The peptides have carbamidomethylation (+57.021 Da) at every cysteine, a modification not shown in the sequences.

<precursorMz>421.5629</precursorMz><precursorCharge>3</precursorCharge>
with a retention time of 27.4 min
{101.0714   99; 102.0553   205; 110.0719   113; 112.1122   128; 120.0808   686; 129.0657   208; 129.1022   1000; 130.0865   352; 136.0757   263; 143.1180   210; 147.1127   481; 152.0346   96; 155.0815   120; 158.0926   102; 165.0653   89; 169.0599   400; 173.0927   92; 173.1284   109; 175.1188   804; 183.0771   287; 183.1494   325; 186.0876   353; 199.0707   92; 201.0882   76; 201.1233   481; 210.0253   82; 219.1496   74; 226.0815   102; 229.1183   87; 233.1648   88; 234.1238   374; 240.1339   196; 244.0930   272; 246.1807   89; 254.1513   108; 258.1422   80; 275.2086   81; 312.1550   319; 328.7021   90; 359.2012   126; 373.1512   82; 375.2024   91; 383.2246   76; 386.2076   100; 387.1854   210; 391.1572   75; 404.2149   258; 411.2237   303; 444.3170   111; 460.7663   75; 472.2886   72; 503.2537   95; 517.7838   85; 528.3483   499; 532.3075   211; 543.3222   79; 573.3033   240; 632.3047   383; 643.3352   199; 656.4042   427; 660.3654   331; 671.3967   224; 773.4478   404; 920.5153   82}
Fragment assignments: imm. Q at 101.0714, imm. E at 102.0553, imm. F at 120.0808, y1-H2O at 129.1022, y1-NH3 at 130.0865, y1 at 147.1127, a2 at 201.1233, b2 at 229.1183, y2-H2O at 258.1422, internal ENF-H2O at 373.1512, internal NFI at 375.2024, y3-H2O at 386.2076, y3-NH3 at 387.1854, internal ENF at 391.1572, y3 at 404.2149, y7 2+ at 460.7663, y8 2+ at 517.7838, y4 at 532.3075, y9-H2O 2+ at 573.3033, y5-NH3 at 643.3352, y5 at 660.3654, y6 at 773.4478, y7 at 920.5153
Match: VENFIQKQEK (very high, 99%)
Share of listed intensity explained: 42%
Cleavages seen: 7 of 9
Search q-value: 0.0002
Source protein: Phosphatidylinositol transfer protein beta isoform (PITPNB, P48739)
Precursor neutral mass: 1261.667 Da

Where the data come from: Sample source (organism): Homo sapiens. Protease used: trypsin. What were the spectra measured on? Q Exactive HF.